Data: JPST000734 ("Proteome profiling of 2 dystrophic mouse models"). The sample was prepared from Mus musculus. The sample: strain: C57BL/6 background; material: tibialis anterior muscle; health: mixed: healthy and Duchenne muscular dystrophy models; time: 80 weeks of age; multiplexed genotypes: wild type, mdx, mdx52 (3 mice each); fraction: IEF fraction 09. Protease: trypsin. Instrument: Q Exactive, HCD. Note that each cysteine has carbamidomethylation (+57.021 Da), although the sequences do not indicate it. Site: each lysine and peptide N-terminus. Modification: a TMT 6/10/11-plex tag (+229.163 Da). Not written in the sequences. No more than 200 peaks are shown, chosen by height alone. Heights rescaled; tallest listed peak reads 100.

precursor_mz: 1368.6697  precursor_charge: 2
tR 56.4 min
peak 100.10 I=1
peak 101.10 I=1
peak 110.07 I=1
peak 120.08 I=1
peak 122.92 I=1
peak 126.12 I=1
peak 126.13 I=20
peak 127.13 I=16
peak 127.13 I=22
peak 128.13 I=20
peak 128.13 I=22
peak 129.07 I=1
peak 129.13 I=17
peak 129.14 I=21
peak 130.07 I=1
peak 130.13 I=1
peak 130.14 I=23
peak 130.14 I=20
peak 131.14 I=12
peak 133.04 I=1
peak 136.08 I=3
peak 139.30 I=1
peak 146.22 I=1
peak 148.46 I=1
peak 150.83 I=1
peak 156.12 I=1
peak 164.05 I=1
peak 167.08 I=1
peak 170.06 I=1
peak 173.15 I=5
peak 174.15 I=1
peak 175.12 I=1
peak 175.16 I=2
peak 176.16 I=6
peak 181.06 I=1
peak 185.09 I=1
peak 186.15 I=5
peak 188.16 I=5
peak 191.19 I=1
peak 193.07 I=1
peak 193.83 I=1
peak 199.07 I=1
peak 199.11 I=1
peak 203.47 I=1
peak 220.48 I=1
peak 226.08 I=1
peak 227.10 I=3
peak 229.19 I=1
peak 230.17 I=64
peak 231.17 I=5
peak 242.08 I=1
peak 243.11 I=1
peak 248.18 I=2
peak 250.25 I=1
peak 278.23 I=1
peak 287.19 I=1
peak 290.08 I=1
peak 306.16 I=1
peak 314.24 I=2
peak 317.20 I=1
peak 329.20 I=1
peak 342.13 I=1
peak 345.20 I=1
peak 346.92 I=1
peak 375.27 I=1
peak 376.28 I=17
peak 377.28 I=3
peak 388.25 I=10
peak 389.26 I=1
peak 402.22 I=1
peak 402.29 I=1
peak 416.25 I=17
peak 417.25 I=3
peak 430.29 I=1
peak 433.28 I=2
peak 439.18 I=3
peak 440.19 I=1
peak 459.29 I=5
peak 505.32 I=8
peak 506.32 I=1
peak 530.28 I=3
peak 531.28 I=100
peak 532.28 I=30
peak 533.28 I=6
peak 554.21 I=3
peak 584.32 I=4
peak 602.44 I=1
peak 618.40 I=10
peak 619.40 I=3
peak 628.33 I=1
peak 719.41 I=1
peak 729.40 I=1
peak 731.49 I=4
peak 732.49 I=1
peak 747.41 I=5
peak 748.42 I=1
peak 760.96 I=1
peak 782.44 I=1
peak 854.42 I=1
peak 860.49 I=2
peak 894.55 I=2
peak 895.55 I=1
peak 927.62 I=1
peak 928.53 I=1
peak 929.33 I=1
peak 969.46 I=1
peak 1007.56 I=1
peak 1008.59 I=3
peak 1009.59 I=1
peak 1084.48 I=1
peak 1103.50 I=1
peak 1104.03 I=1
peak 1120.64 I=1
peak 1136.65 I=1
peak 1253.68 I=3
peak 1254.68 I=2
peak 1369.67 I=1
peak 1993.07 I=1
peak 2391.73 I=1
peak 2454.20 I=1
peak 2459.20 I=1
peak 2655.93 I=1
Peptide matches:
1. WDPPEDDGGCEIQNYILEK 99%
Mods: only the fixed ones
Monoisotopic mass: 2735.3154 Da
Bonds covered: 13 of 18
Protein match: Titin (Ttn, A2ASS6)
Taxon: Mus musculus
Measured neutral mass: 2735.325 Da
Order not fixed by the main ion series: P4-E5, G8-I12
Peak identities:
- 126.12: tag reporter
- 126.13: tag reporter
- 127.13: tag reporter
- 127.13: tag reporter
- 128.13: tag reporter
- 128.13: tag reporter
- 129.13: tag reporter
- 129.14: tag reporter
- 130.13: tag reporter
- 130.14: tag reporter
- 130.14: tag reporter
- 131.14: tag reporter
- 133.04: imm C(cam)
- 136.08: imm Y
- 199.11: int. PE-CO
- 227.10: int. PE
- 230.17: intact tag
- 231.17: intact tag 13C
- 243.11: int. QN
- 290.08: int. CE
- 342.13: int. PED
- 376.28: y1
- 377.28: y1 13C
- 388.25: a1
- 389.26: a1 13C
- 416.25: b1
- 417.25: b1 13C
- 439.18: int. DPPE
- 440.19: int. DPPE 13C
- 505.32: y2
- 506.32: y2 13C
- 531.28: b2
- 532.28: b2 13C
- 533.28: b2 13C2
- 554.21: int. PPEDD
- 618.40: y3
- 619.40: y3 13C
- 628.33: b3
- 731.49: y4
- 732.49: y4 13C
- 854.42: b5
- 894.55: y5
- 895.55: y5 13C
- 969.46: b6
- 1008.59: y6
- 1009.59: y6 13C
- 1084.48: b7
- 1136.65: y7